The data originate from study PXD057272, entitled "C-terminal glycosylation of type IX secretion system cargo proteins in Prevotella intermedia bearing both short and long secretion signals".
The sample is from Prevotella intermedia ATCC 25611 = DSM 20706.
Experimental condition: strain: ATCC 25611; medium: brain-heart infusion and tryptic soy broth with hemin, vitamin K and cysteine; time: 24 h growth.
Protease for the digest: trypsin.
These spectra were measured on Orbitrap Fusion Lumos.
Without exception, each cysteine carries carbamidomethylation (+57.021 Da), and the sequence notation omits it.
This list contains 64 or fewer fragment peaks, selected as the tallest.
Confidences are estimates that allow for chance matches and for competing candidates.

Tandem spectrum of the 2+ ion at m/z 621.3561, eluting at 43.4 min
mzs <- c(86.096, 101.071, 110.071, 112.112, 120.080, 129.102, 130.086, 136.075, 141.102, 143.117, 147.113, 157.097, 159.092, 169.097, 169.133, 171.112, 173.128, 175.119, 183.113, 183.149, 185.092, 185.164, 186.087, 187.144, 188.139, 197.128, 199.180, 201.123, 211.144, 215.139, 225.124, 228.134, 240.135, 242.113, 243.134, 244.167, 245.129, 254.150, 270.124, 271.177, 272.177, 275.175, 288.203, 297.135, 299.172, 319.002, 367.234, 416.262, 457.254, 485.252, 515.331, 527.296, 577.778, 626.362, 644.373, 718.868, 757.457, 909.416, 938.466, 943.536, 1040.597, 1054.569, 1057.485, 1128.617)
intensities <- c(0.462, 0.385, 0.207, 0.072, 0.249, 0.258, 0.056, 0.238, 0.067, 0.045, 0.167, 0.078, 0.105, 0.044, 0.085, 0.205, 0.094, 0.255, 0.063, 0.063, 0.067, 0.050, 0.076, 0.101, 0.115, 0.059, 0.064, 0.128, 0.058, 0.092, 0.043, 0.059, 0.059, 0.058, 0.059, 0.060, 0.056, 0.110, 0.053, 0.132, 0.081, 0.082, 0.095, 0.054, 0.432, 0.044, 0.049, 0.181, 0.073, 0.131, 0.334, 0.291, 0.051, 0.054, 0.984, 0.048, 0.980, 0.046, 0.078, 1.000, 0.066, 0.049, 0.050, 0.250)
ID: LGQWIEVQIR (very high, 99%)
Formula: C57H92N16O15
Calculated mass: 1240.6928 Da
Mass error: +3.9 ppm
Share of listed intensity explained: 66%
Backbone bonds with an ion: 9 of 9
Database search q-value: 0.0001
Observed mass: 1240.698 Da
Stretches of unproven order: none
Identified fragments:
86.10: Imm-L/I
101.07: Imm-Q
143.12: a2
159.09: Imm-W
171.11: b2
175.12: y1
186.09: internal GQ
215.14: internal IE-CO
225.12: internal IE-H2O
228.13: internal VQ
243.13: internal IE
271.18: a3
288.20: y2
299.17: b3
416.26: y3
457.25: a4
485.25: b4
515.33: y4
527.30: y8-H2O²⁺
626.36: y5-H2O
644.37: y5
757.46: y6
943.54: y7
1054.57: y8-NH3
1128.62: y9